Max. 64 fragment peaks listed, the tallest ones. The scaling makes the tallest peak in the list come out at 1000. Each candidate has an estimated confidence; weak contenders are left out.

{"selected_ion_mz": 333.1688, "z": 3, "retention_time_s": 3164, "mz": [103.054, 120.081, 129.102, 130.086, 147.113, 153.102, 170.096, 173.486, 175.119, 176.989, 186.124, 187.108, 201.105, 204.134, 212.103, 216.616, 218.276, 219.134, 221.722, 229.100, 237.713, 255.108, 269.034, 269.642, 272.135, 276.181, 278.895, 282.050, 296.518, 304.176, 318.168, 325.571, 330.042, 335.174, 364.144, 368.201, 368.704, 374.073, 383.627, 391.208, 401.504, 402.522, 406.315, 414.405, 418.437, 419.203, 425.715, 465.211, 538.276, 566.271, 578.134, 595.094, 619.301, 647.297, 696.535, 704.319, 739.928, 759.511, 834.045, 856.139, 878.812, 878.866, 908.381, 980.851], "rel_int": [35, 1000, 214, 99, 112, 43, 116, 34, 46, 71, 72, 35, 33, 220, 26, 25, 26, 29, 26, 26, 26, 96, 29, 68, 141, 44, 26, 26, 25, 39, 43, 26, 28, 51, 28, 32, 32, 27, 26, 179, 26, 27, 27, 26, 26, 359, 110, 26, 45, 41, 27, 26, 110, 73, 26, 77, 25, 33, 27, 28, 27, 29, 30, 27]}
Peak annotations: 147.113: y1 +K, 204.134: y2 +G, 335.174: y3 +M, 216.616: y4(2+) +P, 368.201: y6(2+) +RF, 425.715: y7(2+) +D, 419.203: b3 +FDR, 566.271: b4 +F, 129.102: y1-18, 130.086: y1-17, 186.124: y2-18, 187.108: y2-17, 391.208: a3, 538.276: a4, 201.105: PM-28 internal, 229.100: PM internal, 272.135: DR internal, 276.181: RF-28 internal, 304.176: RF internal, 120.081: immonium F
Peptide matches:
- FDRFPMGK [99%]
Modifications: none | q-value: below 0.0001 | Protein match: Acetohydroxy-acid reductoisomerase (CHLRE_10g434750v5, A8IAT4) | Residues: 378-385 | Organism: Chlamydomonas reinhardtii | Stretches of unproven order: none

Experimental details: Taxon: Chlamydomonas reinhardtii. Sample conditions: material: soluble secretome of mating gametes; extract: SDS-PAGE gel slice, tryptic digest. Digestion protease: trypsin. The instrument in this experiment was Orbitrap Fusion.